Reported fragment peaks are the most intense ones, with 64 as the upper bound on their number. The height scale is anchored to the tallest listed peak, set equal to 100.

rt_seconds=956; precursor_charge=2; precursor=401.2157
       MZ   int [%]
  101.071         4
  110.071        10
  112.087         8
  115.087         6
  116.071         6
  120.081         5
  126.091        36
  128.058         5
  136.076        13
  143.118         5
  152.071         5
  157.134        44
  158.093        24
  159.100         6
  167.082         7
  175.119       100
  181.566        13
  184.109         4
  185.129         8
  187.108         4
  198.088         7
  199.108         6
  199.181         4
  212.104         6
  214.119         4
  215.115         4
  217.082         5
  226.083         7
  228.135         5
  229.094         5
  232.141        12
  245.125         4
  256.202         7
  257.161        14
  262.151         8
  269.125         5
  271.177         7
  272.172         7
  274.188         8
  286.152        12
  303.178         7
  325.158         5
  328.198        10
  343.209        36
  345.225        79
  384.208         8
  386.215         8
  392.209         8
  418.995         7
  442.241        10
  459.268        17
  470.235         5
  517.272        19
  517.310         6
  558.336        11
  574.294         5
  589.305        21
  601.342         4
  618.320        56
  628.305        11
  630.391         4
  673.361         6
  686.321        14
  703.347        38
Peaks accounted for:
| m/z | ion |
|---|---|
| 101.071 | a_1 |
| 112.087 | imm R-NH3 |
| 158.093 | y_1-NH3 |
| 175.119 | y_1 |
| 215.115 | y_2-NH3 |
| 226.083 | b_2-H2O |
| 232.141 | y_2 |
| 328.198 | y_3-NH3 |
| 345.225 | y_3 |
| 392.209 | p-H2O(2+) |
| 442.241 | y_4-NH3 |
| 459.268 | y_4 |
| 558.336 | y_5 |
| 673.361 | y_6 |
Candidate: QDVNLGR (confident)
Modifications: none
Mass error: +3.5 ppm
Bond coverage: 6 of 6
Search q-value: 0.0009
Protein: Pre-mRNA-splicing factor 8 (PRP8, P33334)
Species: Saccharomyces cerevisiae
Stretches of unproven order: none

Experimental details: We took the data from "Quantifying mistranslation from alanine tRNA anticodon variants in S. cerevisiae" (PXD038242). Sample from Saccharomyces cerevisiae. Sample details: material: cells; medium: medium lacking leucine and uracil. Digest: trypsin. Spectra were recorded on Orbitrap Eclipse using HCD fragmentation.